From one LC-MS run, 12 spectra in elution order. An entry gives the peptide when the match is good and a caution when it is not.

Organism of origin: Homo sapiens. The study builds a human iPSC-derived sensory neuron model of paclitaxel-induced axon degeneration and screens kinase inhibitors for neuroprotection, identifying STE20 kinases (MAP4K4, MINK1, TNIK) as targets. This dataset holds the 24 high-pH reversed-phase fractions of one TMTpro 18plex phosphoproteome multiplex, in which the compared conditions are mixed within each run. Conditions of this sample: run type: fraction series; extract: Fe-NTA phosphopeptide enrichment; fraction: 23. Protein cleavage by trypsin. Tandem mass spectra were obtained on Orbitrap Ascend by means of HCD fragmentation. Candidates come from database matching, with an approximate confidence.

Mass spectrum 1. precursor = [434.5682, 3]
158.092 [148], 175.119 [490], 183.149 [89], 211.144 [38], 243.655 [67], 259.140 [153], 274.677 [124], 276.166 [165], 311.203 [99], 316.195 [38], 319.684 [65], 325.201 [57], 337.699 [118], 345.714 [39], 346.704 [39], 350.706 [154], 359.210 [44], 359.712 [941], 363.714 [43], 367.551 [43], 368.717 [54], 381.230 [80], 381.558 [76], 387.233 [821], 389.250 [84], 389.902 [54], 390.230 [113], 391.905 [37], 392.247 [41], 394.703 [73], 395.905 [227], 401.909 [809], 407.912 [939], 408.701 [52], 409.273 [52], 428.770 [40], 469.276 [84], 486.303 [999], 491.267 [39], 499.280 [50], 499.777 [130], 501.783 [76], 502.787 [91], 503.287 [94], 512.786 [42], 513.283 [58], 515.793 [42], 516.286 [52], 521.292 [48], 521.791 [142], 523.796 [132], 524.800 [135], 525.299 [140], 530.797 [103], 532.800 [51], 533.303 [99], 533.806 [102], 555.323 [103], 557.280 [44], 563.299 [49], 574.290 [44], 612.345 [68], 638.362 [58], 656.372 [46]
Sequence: (+304.21)-SRTS(+79.97)PITR 95%
Mods: a TMTpro tag on the N-terminus and phosphorylation on S4 | Bonds covered: 7 of 7 | Protein match: Serine/arginine repetitive matrix protein 2 (SRRM2, Q9UQ35) | Protein's organism: Homo sapiens | Order taken from the database: none
Peak assignments: 486.30 = y4 | 359.71 = b4-H3PO4++ | 401.91 = precursor-H3PO4+++ | 175.12 = y1 | 276.17 = y2 | 259.14 = y2-NH3 | 158.09 = y1-NH3 | 274.68 = b2++ | 555.32 = y5-H3PO4 | 183.15 = int PI-CO | 469.28 = y4-NH3 | 389.25 = y3 | 243.66 = y4++ | 325.20 = b3++ | 408.70 = b4++ | 656.37 = y6-H3PO4 | 392.25 = b1 | 211.14 = int PI | 316.20 = b3-H2O++

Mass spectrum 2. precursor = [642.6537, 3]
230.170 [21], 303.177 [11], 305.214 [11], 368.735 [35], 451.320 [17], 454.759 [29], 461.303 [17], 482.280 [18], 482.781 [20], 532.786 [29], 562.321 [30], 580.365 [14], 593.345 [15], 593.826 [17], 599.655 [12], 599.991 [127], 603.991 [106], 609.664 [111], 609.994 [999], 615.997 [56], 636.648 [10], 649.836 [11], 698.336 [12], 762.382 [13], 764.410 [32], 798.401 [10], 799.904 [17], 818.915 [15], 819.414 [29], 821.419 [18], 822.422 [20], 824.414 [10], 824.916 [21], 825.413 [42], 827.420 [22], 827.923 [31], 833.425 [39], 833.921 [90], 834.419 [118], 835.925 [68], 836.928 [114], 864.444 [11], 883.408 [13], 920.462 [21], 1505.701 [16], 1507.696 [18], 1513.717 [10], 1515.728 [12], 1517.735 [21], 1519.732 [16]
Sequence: (+304.21)-GVSSESS(+79.97)GDREK(+304.21) 50% or (+304.21)-GVSSES(+79.97)SGDREK(+304.21) 45%
These differ only in where the modification sits.
Protein match: Splicing factor 3B subunit 2 (SF3B2, Q13435) | Protein's organism: Homo sapiens
Peak assignments for the first candidate: 609.99 = precursor-H3PO4+++ | 833.43 = b6-H2O | 368.74 = y3++ | 764.41 = b5 | 532.79 = y7-H3PO4++ | 454.76 = y5++ | 920.46 = b7-H3PO4 | 451.32 = y1 | 461.30 = b2 | 580.37 = y2 | 305.21 = intact tag | 636.65 = precursor-H2O+++

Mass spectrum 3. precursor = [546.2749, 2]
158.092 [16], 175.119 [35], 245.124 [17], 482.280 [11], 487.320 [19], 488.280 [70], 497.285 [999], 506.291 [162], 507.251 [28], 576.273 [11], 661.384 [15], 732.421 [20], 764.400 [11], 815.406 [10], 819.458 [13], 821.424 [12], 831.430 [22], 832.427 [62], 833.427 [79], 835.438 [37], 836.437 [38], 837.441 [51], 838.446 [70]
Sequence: (+304.21)-LS(+79.97)SSASR 99%
Mods: a TMTpro tag on the N-terminus and phosphorylation on S2 | Bonds covered: 2 of 6 | Protein match: YTH domain-containing protein 1 (YTHDC1, Q96MU7) | Protein's organism: Homo sapiens | Order taken from the database: L1-S2, S3-S6
Peak assignments: 497.29 = precursor-H3PO4++ | 175.12 = y1 | 507.25 = y5 | 732.42 = b5-H3PO4 | 487.32 = b2-H3PO4 | 245.12 = y2-NH3 | 158.09 = y1-NH3 | 661.38 = b4-H3PO4 | 819.46 = b6-H3PO4 | 576.27 = y6-H3PO4

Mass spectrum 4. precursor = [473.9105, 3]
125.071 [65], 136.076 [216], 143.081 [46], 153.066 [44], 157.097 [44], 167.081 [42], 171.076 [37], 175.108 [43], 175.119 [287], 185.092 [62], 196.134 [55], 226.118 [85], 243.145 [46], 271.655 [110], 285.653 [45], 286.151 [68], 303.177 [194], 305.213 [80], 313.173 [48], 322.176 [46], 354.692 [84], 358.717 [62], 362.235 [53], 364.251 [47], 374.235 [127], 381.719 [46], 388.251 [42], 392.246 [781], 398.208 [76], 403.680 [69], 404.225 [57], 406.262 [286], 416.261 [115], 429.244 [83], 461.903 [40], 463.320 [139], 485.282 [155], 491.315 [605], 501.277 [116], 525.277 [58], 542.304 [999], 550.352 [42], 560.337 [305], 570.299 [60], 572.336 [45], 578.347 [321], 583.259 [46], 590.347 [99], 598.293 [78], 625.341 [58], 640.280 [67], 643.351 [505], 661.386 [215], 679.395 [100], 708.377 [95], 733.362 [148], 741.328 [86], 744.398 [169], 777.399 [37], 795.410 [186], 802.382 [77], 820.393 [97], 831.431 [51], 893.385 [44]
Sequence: (+304.21)-SVSTTGS(+79.97)LQR 99%
Mods: a TMTpro tag on the N-terminus and phosphorylation on S7 | Bonds covered: 9 of 9 | Protein match: CLIP-associating protein 1 (CLASP1, Q7Z460) | Protein's organism: Homo sapiens | Order taken from the database: none
Peak assignments: 542.30 = y5-H3PO4 | 392.25 = b1 | 491.32 = b2 | 643.35 = y6-H3PO4 | 578.35 = b3 | 560.34 = b3-H2O | 175.12 = y1 | 661.39 = b4-H2O | 303.18 = y2 | 744.40 = y7-H3PO4 | 485.28 = y4-H3PO4 | 463.32 = a2 | 416.26 = y3 | 271.66 = y5-H3PO4++ | 679.40 = b4 | 741.33 = y6 | 305.21 = intact tag | 286.15 = y2-NH3 | 640.28 = y5 | 831.43 = y8-H3PO4 | 364.25 = a1 | 243.15 = y4-H3PO4++ | 583.26 = y4 | 322.18 = y6-H3PO4++ | 550.35 = a3

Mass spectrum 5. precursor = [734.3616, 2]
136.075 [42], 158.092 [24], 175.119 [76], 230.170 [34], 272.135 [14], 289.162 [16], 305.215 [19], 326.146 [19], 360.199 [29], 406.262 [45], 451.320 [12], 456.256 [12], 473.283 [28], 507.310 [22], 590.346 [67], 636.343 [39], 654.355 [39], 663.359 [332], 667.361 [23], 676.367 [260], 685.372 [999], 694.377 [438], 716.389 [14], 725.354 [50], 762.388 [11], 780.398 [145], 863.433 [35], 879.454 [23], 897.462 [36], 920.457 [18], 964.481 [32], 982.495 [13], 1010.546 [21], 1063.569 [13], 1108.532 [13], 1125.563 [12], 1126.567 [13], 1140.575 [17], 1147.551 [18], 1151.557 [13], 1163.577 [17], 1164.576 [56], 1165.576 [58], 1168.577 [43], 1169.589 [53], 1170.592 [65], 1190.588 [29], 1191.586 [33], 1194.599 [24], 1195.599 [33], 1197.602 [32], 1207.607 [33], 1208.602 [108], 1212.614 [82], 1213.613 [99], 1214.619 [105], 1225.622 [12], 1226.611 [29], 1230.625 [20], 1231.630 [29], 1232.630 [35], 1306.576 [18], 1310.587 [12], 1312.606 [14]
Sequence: (+304.21)-TTT(+79.97)GSYIANR 90% or (+304.21)-TTTGS(+79.97)YIANR 5%
These differ only in where the modification sits.
Mods: a TMTpro tag on the N-terminus and phosphorylation on T3 | Bonds covered: 8 of 9 | Protein match: Proteasome subunit beta type-6 (PSMB6, P28072) | Protein's organism: Homo sapiens | Order taken from the database: G4-S5
Peak assignments for the first candidate: 685.37 = precursor-H3PO4++ | 780.40 = y7 | 175.12 = y1 | 590.35 = b3-H3PO4 | 725.35 = precursor-H2O++ | 406.26 = b1 | 136.08 = imm. Y | 636.34 = y5 | 897.46 = b6-H3PO4 | 863.43 = y8-H3PO4 | 964.48 = y9-H3PO4 | 360.20 = y3 | 473.28 = y4 | 158.09 = y1-NH3 | 507.31 = b2 | 1010.55 = b7-H3PO4 | 305.22 = intact tag | 289.16 = y2 | 272.14 = y2-NH3 | 1108.53 = b7 | 456.26 = y4-NH3 | 762.39 = y7-H2O

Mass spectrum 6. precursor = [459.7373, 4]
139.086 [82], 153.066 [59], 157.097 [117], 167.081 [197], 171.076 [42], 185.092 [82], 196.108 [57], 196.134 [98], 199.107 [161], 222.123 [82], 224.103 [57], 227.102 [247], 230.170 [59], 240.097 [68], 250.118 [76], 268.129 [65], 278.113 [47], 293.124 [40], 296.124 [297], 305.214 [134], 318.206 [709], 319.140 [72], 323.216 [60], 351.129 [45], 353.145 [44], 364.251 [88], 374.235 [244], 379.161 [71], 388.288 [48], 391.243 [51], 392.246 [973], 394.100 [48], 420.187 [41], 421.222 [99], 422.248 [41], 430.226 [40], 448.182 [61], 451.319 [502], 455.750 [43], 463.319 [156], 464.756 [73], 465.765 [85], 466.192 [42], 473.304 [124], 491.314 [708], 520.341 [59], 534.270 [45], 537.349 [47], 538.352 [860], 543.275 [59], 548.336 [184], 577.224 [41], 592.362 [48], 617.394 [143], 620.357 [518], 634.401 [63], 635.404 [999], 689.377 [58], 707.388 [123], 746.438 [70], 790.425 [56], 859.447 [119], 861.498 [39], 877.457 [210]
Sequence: (+304.21)-SVESTS(+79.97)PEPSK(+304.21) 90% or (+304.21)-SVEST(+79.97)SPEPSK(+304.21) 5%
These differ only in where the modification sits.
Mods: a TMTpro tag on the N-terminus, phosphorylation on S6 and a TMTpro tag on K11 | Bonds covered: 8 of 10 | Protein match: Protein SON (SON, P18583) | Protein's organism: Homo sapiens | Order taken from the database: T5-S6, P7-E8
Peak assignments for the first candidate: 635.40 = y3 | 392.25 = b1 | 538.35 = y2 | 318.21 = y3++ | 491.31 = b2 | 620.36 = b3 | 451.32 = y1 | 227.10 = int PE | 877.46 = b6-H3PO4 | 167.08 = int PS-H2O | 199.11 = int PE-CO | 463.32 = a2 | 617.39 = y3-H2O | 305.21 = intact tag | 473.30 = b2-H2O | 707.39 = b4 | 157.10 = int PS-CO | 364.25 = a1 | 465.77 = y6-H3PO4++ | 185.09 = int PS | 746.44 = y4-H2O | 520.34 = y2-H2O | 689.38 = b4-H2O | 790.43 = b5-H2O | 592.36 = a3 | 394.10 = int S(+79.97)PE | 422.25 = y5-H2O++ | 861.50 = y5

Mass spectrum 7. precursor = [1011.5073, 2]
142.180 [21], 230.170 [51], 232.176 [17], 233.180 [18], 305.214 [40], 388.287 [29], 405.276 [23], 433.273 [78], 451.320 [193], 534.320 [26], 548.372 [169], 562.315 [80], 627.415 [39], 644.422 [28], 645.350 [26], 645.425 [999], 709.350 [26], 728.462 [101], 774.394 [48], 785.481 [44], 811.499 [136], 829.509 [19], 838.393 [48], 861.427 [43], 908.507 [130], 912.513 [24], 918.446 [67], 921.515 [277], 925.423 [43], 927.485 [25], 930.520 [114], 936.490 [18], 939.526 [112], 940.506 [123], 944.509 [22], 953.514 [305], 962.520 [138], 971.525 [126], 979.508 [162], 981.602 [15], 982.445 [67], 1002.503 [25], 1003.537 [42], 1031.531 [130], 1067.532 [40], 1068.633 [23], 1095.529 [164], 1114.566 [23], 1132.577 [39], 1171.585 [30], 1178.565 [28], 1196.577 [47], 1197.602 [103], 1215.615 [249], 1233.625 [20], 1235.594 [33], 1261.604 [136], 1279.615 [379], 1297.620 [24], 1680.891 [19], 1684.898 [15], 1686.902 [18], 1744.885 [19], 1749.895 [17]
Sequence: (+304.21)-QEM(+15.99)ESGITT(+79.97)PPK(+304.21) 99%
Mods: a TMTpro tag on the N-terminus, oxidation on M3, phosphorylation on T9 and a TMTpro tag on K12 | Bonds covered: 11 of 11 | Protein match: Neurofibromin (NF1, P21359) | Protein's organism: Homo sapiens | Order taken from the database: none
Peak assignments: 645.43 = y3 | 1279.62 = b9-H3PO4 | 451.32 = y1 | 548.37 = y2 | 1095.53 = b7 | 979.51 = precursor-CH4SO++ | 962.52 = precursor-H3PO4++ | 1031.53 = b7-CH4SO | 728.46 = y4-H3PO4 | 562.32 = b2 | 433.27 = b1 | 918.45 = b6-CH4SO | 982.45 = b6 | 774.39 = b4-CH4SO | 838.39 = b4 | 1196.58 = b8 | 861.43 = b5-CH4SO | 925.42 = b5 | 305.21 = intact tag | 1067.53 = a7 | 627.42 = y3-H2O | 1132.58 = b8-CH4SO | 1178.57 = b8-H2O | 645.35 = b3-CH4SO | 709.35 = b3 | 534.32 = a2 | 1002.50 = precursor-H2O++ | 927.49 = y5 | 405.28 = a1 | 829.51 = y5-H3PO4

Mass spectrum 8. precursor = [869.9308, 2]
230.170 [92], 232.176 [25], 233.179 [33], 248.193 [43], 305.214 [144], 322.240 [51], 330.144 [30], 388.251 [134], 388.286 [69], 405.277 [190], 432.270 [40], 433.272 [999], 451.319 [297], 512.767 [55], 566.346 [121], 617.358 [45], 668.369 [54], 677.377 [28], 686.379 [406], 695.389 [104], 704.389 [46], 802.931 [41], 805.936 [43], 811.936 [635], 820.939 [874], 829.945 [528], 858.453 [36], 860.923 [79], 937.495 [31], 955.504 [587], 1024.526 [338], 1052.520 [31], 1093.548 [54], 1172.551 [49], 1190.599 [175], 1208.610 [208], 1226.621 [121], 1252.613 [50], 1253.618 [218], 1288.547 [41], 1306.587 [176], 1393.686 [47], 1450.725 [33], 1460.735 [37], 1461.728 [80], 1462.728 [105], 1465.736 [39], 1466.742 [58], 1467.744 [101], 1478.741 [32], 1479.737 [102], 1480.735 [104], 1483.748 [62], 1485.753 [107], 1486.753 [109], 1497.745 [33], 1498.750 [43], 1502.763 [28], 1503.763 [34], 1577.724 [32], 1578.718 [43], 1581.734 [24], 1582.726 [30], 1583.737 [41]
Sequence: (+304.21)-QPSS(+79.97)PYEDK(+304.21) 99%
Mods: a TMTpro tag on the N-terminus, phosphorylation on S4 and a TMTpro tag on K9 | Bonds covered: 7 of 8 | Protein match: Serine/arginine repetitive matrix protein 2 (SRRM2, Q9UQ35) | Protein's organism: Homo sapiens | Order taken from the database: P2-S3
Peak assignments: 433.27 = b1 | 820.94 = precursor-H3PO4++ | 955.50 = y5 | 686.38 = b4-H3PO4 | 1024.53 = y6-H3PO4 | 451.32 = y1 | 1208.61 = y8-H3PO4 | 405.28 = a1 | 1306.59 = y8 | 305.21 = intact tag | 566.35 = y2 | 695.39 = y3 | 860.92 = precursor-H2O++ | 512.77 = y6-H3PO4++ | 617.36 = b3 | 1288.55 = b8 | 858.45 = y4 | 937.50 = y5-H2O | 677.38 = y3-H2O

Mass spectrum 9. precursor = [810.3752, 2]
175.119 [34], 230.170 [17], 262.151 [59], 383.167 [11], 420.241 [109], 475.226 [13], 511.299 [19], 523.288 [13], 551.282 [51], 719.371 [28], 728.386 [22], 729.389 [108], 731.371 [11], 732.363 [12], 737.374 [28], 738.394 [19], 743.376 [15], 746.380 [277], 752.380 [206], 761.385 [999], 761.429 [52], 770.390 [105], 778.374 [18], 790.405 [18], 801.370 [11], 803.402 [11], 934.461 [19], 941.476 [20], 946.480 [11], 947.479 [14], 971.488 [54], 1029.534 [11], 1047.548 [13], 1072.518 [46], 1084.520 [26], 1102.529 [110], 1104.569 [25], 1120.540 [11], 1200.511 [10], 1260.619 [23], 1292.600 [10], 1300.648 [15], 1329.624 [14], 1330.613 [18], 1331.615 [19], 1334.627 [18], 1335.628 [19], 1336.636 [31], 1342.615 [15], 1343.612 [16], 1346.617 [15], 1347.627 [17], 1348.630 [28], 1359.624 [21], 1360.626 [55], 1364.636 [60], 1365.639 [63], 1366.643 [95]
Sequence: (+304.21)-DMPAAGSLGSS(+79.97)SR 60% or (+304.21)-DMPAAGSLGS(+79.97)SSR 35%
These differ only in where the modification sits.
Protein match: Protocadherin Fat 1 (FAT1, Q14517) | Protein's organism: Homo sapiens
Peak assignments for the first candidate: 761.39 = precursor-H3PO4++ | 1102.53 = y12-H3PO4 | 420.24 = b1 | 262.15 = y2 | 971.49 = y11-H3PO4 | 551.28 = b2 | 175.12 = y1 | 719.37 = b4 | 1104.57 = b9 | 1260.62 = b11-H3PO4 | 934.46 = b7 | 790.41 = b5 | 475.23 = y5-H3PO4 | 1047.55 = b8 | 523.29 = a2 | 732.36 = y8-H3PO4 | 803.40 = y9-H3PO4 | 1029.53 = b8-H2O | 801.37 = precursor-H2O++ | 1200.51 = y12

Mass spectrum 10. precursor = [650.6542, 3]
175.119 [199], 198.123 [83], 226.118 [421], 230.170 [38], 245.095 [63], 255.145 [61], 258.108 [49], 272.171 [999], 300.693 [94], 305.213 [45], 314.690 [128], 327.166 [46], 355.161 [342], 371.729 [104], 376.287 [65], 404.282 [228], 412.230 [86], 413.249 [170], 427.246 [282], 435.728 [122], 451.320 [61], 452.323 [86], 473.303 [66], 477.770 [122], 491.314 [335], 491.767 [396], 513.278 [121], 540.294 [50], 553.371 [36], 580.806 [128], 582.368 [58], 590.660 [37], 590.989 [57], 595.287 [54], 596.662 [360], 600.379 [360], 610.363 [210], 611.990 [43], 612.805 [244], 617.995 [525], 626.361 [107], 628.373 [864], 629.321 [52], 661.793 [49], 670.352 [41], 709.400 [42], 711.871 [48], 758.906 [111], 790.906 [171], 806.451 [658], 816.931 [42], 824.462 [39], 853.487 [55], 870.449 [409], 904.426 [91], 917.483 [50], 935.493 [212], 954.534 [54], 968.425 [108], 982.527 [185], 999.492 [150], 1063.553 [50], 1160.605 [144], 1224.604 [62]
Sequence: (+304.21)-VSHPQEPM(+15.99)LTAS(+79.97)PR 95%
Mods: a TMTpro tag on the N-terminus, oxidation on M8 and phosphorylation on S12 | Bonds covered: 9 of 13 | Protein match: Carboxyl-terminal PDZ ligand of neuronal nitric oxide synthase protein (NOS1AP, O75052) | Protein's organism: Homo sapiens | Order taken from the database: P4-Q5, M8-L9, T10-S12
Peak assignments: 272.17 = y2 | 628.37 = b3 | 618.00 = precursor-H3PO4+++ | 226.12 = int PQ | 870.45 = y8-H3PO4 | 491.77 = b6++ | 600.38 = a3 | 355.16 = int PQE | 491.31 = b2 | 427.25 = b5++ | 612.81 = y11-H3PO4++ | 404.28 = b1 | 610.36 = b3-H2O | 175.12 = y1 | 982.53 = b6 | 790.91 = b12-H3PO4++ | 999.49 = y9-H3PO4 | 314.69 = b3++ | 435.73 = y8-H3PO4++ | 513.28 = y5-H3PO4 | 968.43 = y8 | 626.36 = y6-H3PO4 | 904.43 = y8-CH4SO | 412.23 = y4-H3PO4 | 198.12 = int PQ-CO | 473.30 = b2-H2O | 376.29 = a1 | 245.10 = int PM(+15.99) | 1224.60 = y11-H3PO4 | 255.15 = y2-NH3 | 853.49 = b5 | 954.53 = a6 | 629.32 = precursor-CH4SO+++ | 540.29 = b7++ | 258.11 = int QE | 661.79 = y11++ | 711.87 = b10-H2O++ | 305.21 = intact tag | 670.35 = b9++

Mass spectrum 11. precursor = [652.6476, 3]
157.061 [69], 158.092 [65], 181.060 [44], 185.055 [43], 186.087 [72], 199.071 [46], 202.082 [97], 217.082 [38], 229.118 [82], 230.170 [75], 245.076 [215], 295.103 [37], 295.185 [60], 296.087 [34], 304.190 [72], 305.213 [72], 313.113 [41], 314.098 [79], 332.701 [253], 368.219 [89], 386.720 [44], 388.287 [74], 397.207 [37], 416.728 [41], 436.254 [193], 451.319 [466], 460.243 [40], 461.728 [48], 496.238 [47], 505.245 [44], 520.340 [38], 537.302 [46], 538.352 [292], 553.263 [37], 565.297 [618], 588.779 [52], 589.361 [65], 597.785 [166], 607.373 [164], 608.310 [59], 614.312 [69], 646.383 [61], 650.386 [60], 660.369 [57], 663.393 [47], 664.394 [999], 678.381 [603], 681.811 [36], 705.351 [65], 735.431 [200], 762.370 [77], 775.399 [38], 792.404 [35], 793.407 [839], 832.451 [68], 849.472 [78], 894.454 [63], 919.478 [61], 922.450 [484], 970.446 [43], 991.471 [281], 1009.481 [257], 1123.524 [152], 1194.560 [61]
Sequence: (+304.21)-MEIDESNAGS(+79.97)SK(+304.21) 98%
Mods: a TMTpro tag on the N-terminus, phosphorylation on S10 and a TMTpro tag on K12 | Bonds covered: 11 of 11 | Protein match: Zinc fingers and homeoboxes protein 1 (ZHX1, Q9UKY1) | Protein's organism: Homo sapiens | Order taken from the database: none
Peak assignments: 664.39 = y4-H3PO4 | 793.41 = b4 | 565.30 = b2 | 678.38 = b3 | 922.45 = b5 | 451.32 = y1 | 538.35 = y2 | 991.47 = b6-H2O | 1009.48 = b6 | 332.70 = y4-H3PO4++ | 245.08 = int DE | 735.43 = y5-H3PO4 | 436.25 = b1 | 607.37 = y3-H3PO4 | 1123.52 = b7 | 202.08 = int SN | 368.22 = y5-H3PO4++ | 229.12 = int ID | 849.47 = y6-H3PO4 | 762.37 = y4 | 304.19 = y3-H3PO4++ | 186.09 = int NA | 305.21 = intact tag | 158.09 = int NA-CO | 705.35 = y3 | 894.45 = a5 | 1194.56 = b8 | 650.39 = a3 | 660.37 = b3-H2O | 199.07 = int ES-H2O | 537.30 = a2 | 217.08 = int ES | 775.40 = b4-H2O | 520.34 = y2-H2O

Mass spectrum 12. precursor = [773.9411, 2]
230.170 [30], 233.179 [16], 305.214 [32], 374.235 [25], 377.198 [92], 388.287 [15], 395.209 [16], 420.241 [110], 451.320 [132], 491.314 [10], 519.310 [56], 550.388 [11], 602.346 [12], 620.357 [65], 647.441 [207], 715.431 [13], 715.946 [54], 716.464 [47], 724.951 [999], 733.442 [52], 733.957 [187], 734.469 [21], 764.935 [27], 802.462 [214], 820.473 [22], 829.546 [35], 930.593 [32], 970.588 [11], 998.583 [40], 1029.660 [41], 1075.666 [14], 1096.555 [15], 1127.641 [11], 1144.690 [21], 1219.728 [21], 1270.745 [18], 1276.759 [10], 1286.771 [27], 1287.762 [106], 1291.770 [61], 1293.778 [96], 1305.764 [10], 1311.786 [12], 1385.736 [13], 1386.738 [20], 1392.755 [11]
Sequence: (+304.21)-DVTLS(+79.97)PVK(+304.21) 99%
Mods: a TMTpro tag on the N-terminus, phosphorylation on S5 and a TMTpro tag on K8 | Bonds covered: 7 of 7 | Protein match: Biorientation of chromosomes in cell division protein 1-like 1 (BOD1L1, Q8NFC6) | Protein's organism: Homo sapiens | Order taken from the database: none
Peak assignments: 724.95 = precursor-H3PO4++ | 802.46 = b5-H3PO4 | 647.44 = y3 | 451.32 = y1 | 420.24 = b1 | 620.36 = b3 | 519.31 = b2 | 733.44 = b4 | 716.46 = y4-H3PO4 | 1029.66 = y7-H3PO4 | 998.58 = b7-H3PO4 | 829.55 = y5-H3PO4 | 305.21 = intact tag | 930.59 = y6-H3PO4 | 764.94 = precursor-H2O++ | 1096.56 = b7 | 715.43 = b4-H2O | 602.35 = b3-H2O | 1127.64 = y7 | 550.39 = y2 | 491.31 = a2